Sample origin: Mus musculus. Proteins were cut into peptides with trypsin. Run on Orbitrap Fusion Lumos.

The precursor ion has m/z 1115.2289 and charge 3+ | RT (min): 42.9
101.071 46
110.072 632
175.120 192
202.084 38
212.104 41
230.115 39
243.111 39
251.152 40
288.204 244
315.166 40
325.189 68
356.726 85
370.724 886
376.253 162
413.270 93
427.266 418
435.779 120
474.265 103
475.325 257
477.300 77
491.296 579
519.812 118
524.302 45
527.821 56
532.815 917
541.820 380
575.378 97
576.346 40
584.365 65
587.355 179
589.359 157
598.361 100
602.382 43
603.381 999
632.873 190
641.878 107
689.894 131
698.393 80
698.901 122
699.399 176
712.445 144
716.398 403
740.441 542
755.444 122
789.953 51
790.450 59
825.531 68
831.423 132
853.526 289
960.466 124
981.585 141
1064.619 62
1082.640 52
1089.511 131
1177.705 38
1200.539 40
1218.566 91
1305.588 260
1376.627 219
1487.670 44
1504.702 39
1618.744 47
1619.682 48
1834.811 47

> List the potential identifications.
{"[TMTpro]-AVQHLQTISNLSENQASEEEDELGELR": "99%"}

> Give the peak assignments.
* 175.120 = y1
* 288.204 = y2
* 474.265 = y4
* 587.355 = y5
* 716.398 = y6
* 831.423 = y7
* 960.466 = y8
* 1089.511 = y9
* 1218.566 = y10
* 1305.588 = y11
* 1376.627 = y12
* 1834.811 = y16
* 376.253 = b1
* 475.325 = b2
* 603.381 = b3
* 740.441 = b4
* 370.724 = b4++
* 853.526 = b5
* 427.266 = b5++
* 981.585 = b6
* 491.296 = b6++
* 1082.640 = b7
* 541.820 = b7++
* 598.361 = b8++
* 641.878 = b9++
* 698.901 = b10++
* 755.444 = b11++
* 698.393 = y6-H2O
* 1200.539 = y10-H2O
* 1487.670 = y13-NH3
* 1064.619 = b7-H2O
* 532.815 = b7-H2O++
* 1177.705 = b8-H2O
* 589.359 = b8-H2O++
* 632.873 = b9-H2O++
* 689.894 = b10-H2O++
* 789.953 = b12-H2O++
* 790.450 = b12-NH3++
* 712.445 = a4
* 825.531 = a5
* 202.084 = internal SN
* 212.104 = internal QT-H2O
* 230.115 = internal QT
* 243.111 = internal NQ
* 251.152 = internal HL
* 315.166 = internal ISN
* 101.071 = Q immonium
* 110.072 = H immonium
* 699.399 = b10++ M+1